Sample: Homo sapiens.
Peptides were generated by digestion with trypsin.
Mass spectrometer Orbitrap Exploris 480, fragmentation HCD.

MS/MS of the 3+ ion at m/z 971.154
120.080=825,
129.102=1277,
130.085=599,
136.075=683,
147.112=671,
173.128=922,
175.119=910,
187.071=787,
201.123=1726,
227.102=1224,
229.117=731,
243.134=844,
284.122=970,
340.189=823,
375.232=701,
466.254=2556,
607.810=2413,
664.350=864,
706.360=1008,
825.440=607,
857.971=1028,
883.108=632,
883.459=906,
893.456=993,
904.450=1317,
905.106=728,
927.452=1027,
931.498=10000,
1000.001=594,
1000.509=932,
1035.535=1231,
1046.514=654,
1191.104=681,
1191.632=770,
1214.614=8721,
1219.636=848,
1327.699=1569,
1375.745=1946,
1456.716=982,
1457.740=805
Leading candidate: LSSGEGPTLANVSELELPADPKW[Oxidation]ELSR
Confidence: 0.70
Observed mass: 2910.440 Da
Identified fragments: 175.119 y1 | 375.232 y3 | 706.360 y5 | 931.498 y7 | 466.254 y7^2+ | 1046.514 y8 | 1214.614 y10 | 607.810 y10^2+ | 1327.699 y11 | 664.350 y11^2+ | 1456.716 y12 | 893.456 y15^2+ | 1000.001 y17^2+ | 1035.535 y18^2+ | 1191.104 y21^2+ | 1219.636 y22^2+ | 904.450 y25^3+ | 201.123 b2 | 173.128 a2 | 187.071 internal GE | 243.134 internal EL | 284.122 internal EGP | 340.189 internal ELP | 1000.509 y17^2+ iso1